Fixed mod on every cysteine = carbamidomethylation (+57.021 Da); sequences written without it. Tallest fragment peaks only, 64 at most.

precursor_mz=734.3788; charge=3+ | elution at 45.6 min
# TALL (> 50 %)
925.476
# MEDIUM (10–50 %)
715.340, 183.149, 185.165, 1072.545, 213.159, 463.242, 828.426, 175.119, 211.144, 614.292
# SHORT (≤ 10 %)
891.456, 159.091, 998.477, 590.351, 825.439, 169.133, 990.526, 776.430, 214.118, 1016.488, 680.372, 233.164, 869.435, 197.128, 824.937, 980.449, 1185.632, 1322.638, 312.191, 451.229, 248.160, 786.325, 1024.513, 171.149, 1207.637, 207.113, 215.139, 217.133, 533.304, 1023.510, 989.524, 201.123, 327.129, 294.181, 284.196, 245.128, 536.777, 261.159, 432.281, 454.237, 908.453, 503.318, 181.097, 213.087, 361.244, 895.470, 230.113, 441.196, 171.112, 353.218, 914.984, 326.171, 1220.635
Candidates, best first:
1) LVASATEGGTELFPITYFER, 99%
Precursor mass error: +4.3 ppm
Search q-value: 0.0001
Order taken from the database: L1-V2, S4-E11, F18-E19
Labelled peaks:
171.112: internal VA
175.119: y1
183.149: internal PI-CO
185.165: a2
197.128: internal IT-H2O
211.144: internal PI
213.159: b2
215.139: internal IT
217.133: internal FP-CO
230.113: internal ASA
233.164: internal LF-CO
245.128: internal FP
261.159: internal LF
284.196: b3
294.181: internal PIT-H2O
312.191: internal PIT
353.218: b4-H2O
451.229: y3
454.237: y7-H2O 2+
463.242: y7 2+
536.777: y8 2+
614.292: y4
715.340: y5
828.426: y6
869.435: b10-H2O
908.453: y7-NH3
925.476: y7
998.477: b11-H2O
1016.488: b11
1072.545: y8
1185.632: y9

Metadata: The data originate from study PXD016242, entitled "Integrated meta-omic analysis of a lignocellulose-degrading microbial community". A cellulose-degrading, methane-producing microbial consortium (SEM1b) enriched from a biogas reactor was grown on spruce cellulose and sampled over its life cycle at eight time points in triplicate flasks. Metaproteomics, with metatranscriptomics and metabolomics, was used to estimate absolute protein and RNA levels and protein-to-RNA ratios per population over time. Sample details: organism: SEM1b microbial consortium (Ruminiclostridium thermocellum, Coprothermobacter proteolyticus, Methanothermobacter thermautotrophicus and others); material: cells from culture; medium: spruce cellulose medium; time: 18 h. The enzyme used for digestion was trypsin. Instrument and fragmentation method: Q Exactive, HCD.